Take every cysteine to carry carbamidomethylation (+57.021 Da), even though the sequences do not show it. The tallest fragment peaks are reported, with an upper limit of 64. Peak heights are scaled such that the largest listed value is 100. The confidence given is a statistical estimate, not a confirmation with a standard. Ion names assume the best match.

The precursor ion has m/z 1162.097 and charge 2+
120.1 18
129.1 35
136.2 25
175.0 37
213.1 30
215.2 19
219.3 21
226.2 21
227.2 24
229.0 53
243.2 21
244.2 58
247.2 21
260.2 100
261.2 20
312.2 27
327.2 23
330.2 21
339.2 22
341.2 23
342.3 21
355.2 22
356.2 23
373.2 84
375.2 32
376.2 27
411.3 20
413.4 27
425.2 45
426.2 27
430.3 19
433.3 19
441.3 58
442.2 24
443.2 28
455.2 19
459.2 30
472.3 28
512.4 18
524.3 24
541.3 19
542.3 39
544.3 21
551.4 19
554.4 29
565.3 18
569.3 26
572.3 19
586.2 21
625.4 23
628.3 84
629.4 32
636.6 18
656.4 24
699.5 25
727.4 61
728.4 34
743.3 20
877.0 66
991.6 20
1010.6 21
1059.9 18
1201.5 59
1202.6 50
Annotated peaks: y1 = 175.0, y5 = 628.3, y6 = 727.4, y10 = 1201.5, b2 = 260.2, b3 = 373.2, b4 = 472.3, b5 = 586.2, b6 = 699.5, b3-H2O = 355.2, b3-NH3 = 356.2, b4-NH3 = 455.2, b5-NH3 = 569.3, immonium Y = 136.2, y5 M+1 = 629.4, y6 M+1 = 728.4, y10 M+1 = 1202.6
Hits: {"MQLVNLLM[+15.9949]YPVYDVPEQVR": "high, 99%"}
PTMs: oxidation on M8 | Molecular formula: C105H167N25O30S2 | Monoisotopic mass: 2322.1752 Da | Intensity explained: 37% | Bonds covered: 9 of 18 | Source protein: Uncharacterized protein (SPN3US_0031, G5DEC4) | Location: 1-19 | Observed mass: 2322.179 Da

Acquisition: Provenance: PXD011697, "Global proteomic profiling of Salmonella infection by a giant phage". The sample was obtained from Salmonella phage SPN3US. The sample: material: cells; medium: M9CA medium with glucose. The peptides come from proteins digested with trypsin. The instrument was Orbitrap Fusion Lumos. Low-resolution MS/MS; allow 0.5 m/z on fragment masses.